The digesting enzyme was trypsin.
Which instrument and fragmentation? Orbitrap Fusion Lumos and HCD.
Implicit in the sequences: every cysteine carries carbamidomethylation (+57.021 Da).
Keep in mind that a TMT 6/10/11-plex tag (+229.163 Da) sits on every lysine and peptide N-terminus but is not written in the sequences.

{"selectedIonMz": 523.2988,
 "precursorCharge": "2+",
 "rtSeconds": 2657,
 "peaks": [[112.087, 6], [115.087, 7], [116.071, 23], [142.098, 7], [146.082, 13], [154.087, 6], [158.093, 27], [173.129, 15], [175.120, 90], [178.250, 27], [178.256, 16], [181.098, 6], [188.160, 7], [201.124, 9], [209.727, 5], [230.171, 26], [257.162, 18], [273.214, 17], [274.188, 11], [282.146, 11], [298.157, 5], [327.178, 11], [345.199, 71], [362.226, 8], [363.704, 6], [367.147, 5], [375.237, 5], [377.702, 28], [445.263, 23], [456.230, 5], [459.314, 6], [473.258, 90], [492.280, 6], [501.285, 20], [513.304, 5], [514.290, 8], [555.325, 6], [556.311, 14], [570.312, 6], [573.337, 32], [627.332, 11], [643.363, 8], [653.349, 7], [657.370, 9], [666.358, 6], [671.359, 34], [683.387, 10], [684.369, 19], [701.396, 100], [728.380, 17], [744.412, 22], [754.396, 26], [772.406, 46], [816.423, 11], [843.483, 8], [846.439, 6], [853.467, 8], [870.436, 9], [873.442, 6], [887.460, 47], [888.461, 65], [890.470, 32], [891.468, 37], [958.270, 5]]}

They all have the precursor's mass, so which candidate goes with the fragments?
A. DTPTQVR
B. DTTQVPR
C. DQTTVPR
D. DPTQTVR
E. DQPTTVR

E = DQPTTVR. Matched ions (b and y): 5 for A, 3 for B, 5 for C, 7 for D and 10 for E.

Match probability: 99%
Annotation: immonium R-NH3 112.087, y1-NH3 158.093, internal TV-CO 173.129, y1 175.120, internal TV 201.124, whole tag 230.171, y2-NH3 257.162, y2 274.188, b1 345.199, y3 375.237, a2 445.263, b2-NH3 456.230, b2 473.258, prec-H2O^2 514.290, y5-H2O 555.325, y5-NH3 556.311, b3 570.312, y5 573.337, a4 643.363, b4-H2O 653.349, b4 671.359, y6-H2O 683.387, y6-NH3 684.369, y6 701.396, a5 744.412, b5-H2O 754.396, b5 772.406, b6-H2O 853.467